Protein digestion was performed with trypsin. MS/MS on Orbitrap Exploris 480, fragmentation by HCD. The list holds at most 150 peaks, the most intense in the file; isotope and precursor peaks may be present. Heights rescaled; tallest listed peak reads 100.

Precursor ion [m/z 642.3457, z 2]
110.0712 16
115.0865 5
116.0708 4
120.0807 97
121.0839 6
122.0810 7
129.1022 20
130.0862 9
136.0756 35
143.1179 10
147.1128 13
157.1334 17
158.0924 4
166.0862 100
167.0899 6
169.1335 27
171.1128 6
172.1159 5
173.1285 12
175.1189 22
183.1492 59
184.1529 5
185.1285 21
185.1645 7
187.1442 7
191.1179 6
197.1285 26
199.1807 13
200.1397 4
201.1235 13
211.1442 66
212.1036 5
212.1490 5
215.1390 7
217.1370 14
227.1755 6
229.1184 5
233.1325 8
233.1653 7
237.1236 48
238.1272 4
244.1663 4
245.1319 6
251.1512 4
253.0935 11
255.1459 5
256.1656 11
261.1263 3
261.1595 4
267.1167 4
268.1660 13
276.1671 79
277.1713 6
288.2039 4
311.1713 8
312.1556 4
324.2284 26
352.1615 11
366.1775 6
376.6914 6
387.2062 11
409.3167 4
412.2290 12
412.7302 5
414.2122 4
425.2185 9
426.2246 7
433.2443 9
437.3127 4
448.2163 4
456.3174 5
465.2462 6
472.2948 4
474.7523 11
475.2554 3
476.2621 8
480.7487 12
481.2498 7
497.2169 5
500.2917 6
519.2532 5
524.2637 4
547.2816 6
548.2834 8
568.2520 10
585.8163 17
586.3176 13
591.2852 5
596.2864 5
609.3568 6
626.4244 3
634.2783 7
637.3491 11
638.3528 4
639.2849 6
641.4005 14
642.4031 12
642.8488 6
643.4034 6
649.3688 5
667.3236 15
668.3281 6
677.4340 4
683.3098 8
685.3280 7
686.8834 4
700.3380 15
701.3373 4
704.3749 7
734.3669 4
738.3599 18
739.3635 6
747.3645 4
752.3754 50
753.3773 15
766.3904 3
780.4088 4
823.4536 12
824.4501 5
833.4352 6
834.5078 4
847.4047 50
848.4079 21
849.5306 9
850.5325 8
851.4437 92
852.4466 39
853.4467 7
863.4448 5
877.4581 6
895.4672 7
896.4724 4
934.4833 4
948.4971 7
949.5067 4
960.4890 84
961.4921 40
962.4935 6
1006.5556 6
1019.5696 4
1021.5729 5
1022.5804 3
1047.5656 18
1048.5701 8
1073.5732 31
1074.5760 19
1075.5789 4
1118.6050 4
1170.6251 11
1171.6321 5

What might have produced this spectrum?
LAAMIHDVPVAF (near certain)

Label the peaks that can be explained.
110.0712 -> immonium H, 120.0807 -> immonium F, 121.0839 -> immonium F 13C, 157.1334 -> a2, 166.0862 -> y1, 167.0899 -> y1 13C, 185.1285 -> b2, 237.1236 -> y2, 238.1272 -> y2 13C, 256.1656 -> b3, 268.1660 -> internal PVA, 312.1556 -> internal DVP, 352.1615 -> internal HDV, 366.1775 -> internal IHD, 376.6914 -> b7²⁺, 387.2062 -> b4, 433.2443 -> y4, 465.2462 -> internal IHDV, 472.2948 -> a5, 474.7523 -> b9²⁺, 475.2554 -> b9²⁺ 13C, 497.2169 -> internal MIHD, 500.2917 -> b5, 609.3568 -> a6, 637.3491 -> b6, 638.3528 -> b6 13C, 734.3669 -> b7-H2O, 752.3754 -> b7, 753.3773 -> b7 13C, 766.3904 -> y7-H2O, 823.4536 -> a8, 824.4501 -> a8 13C, 833.4352 -> b8-H2O, 851.4437 -> b8, 852.4466 -> b8 13C, 853.4467 -> b8 13C2, 948.4971 -> b9, 949.5067 -> b9 13C, 1019.5696 -> a10, 1047.5656 -> b10, 1048.5701 -> b10 13C, 1118.6050 -> b11

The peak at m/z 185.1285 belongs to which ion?
Ion b2 is the peak at m/z 185.1285: the first 2 residues (LA), charge 1+.

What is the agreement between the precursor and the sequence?
Error +1.9 ppm vs. calculated m/z 642.3445.

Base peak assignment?
Peak m/z 166.0862 -> y1: the last residue (F), charge 1+.

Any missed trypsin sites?
No missed cleavages.